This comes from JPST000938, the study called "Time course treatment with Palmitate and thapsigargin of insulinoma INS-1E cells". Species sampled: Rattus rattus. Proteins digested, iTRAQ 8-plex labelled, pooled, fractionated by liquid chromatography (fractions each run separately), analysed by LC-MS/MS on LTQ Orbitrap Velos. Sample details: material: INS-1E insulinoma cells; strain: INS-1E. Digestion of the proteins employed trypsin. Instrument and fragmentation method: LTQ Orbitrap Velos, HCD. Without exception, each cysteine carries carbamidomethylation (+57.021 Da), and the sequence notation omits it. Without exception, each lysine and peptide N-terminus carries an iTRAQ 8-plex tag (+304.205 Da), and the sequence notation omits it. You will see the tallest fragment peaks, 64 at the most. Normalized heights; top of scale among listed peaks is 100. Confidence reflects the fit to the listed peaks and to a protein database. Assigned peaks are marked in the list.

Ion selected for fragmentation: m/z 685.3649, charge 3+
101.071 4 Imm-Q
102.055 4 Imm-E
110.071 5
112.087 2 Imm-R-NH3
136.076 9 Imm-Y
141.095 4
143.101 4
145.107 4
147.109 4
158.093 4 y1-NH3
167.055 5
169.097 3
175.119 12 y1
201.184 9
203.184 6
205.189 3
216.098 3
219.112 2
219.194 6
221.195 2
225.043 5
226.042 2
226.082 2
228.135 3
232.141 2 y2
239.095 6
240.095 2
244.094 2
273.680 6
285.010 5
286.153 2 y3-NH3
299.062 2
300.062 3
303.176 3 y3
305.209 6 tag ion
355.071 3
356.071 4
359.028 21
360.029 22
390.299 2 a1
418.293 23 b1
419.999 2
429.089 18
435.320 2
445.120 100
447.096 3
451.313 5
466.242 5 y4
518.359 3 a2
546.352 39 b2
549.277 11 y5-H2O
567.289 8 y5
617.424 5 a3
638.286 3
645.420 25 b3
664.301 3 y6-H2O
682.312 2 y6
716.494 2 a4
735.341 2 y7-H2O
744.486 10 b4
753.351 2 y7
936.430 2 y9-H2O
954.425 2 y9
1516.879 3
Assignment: LQVVLNESNADTYAGR
ID confidence: 99%
Modifications: only the fixed ones
Calculated mass: 2053.0747 Da
Intensity explained: 41%
Bonds covered: 12 of 15